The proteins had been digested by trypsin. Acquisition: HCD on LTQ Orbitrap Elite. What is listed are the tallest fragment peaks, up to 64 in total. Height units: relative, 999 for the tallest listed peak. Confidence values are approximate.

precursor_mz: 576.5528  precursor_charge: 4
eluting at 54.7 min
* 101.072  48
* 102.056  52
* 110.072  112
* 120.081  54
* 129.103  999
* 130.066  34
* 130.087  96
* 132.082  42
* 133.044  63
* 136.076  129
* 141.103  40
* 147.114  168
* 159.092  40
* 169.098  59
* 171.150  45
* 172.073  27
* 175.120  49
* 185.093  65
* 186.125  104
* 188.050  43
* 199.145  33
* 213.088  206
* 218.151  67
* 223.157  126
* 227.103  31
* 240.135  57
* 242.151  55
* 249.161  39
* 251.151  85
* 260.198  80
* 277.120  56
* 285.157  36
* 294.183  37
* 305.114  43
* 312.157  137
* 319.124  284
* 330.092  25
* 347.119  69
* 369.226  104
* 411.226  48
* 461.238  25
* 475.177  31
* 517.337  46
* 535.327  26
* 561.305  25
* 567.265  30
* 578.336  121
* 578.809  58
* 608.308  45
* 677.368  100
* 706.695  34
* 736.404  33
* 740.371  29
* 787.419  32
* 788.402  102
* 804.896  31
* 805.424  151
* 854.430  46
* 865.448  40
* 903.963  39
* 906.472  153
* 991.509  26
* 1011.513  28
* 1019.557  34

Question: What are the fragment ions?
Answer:
147.114 → y1
218.151 → y2
461.238 → y4
608.308 → y5
736.404 → y6
865.448 → y7
740.371 → y12^2
804.896 → y13^2
854.430 → y14^2
903.963 → y15^2
706.695 → y18^3
186.125 → b2
129.103 → y1-H2O
130.087 → y1-NH3
169.098 → b2-NH3
240.135 → b5-H2O^2
578.336 → b6-H2O
312.157 → internal PDV
411.226 → internal PDVV
102.056 → imm. E
120.081 → imm. F

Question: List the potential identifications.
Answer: GKPDVVVEKDEEIEKFNEAK - confident
Another precursor seems to contribute: C[Carbamidomethyl]WQC[Carbamidomethyl]GTVLK/2 at m/z 576.27, with y2 260.198, b2 347.119, b3 475.177, y5 517.337, y6 677.368, y7 805.424, y8 991.509